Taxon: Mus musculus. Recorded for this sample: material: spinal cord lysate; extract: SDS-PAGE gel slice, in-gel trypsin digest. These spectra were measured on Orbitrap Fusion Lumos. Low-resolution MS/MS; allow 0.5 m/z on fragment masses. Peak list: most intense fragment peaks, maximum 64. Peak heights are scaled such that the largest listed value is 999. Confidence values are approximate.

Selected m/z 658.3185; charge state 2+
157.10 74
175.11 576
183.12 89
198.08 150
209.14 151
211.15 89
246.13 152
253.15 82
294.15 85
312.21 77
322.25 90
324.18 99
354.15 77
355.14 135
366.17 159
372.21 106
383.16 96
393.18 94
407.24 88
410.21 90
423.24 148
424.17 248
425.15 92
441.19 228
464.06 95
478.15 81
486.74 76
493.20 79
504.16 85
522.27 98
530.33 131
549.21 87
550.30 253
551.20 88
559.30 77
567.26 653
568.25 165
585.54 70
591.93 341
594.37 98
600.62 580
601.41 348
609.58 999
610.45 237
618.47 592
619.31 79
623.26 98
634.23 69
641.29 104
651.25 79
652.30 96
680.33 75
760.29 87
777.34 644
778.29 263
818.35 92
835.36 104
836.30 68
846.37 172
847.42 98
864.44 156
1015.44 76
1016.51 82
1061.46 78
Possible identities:
1. RQRSVS(+79.97)PYSR [about even, 50%]
2. RQRS(+79.97)VSPYSR [less likely, 30%]
3. RQRSVSPYS(+79.97)R [less likely, 15%]
These differ only in where the modification sits.
Protein: Cyclin-dependent kinase 12 (Cdk12, Q14AX6)
Residues: 297-306
Precursor neutral mass: 1314.622 Da
Annotation (first sequence):
p-98^2+: 609.58
y(7)-98: 777.34
y(1): 175.11
y(7)-98 M+1: 778.29
b(3)-17: 424.17
b(3): 441.19
b(3)-18: 423.24
y(4): 522.27
y(3)-18: 407.24
y(4)-18: 504.16
y(9)-98: 1061.46
y(1)-18: 157.10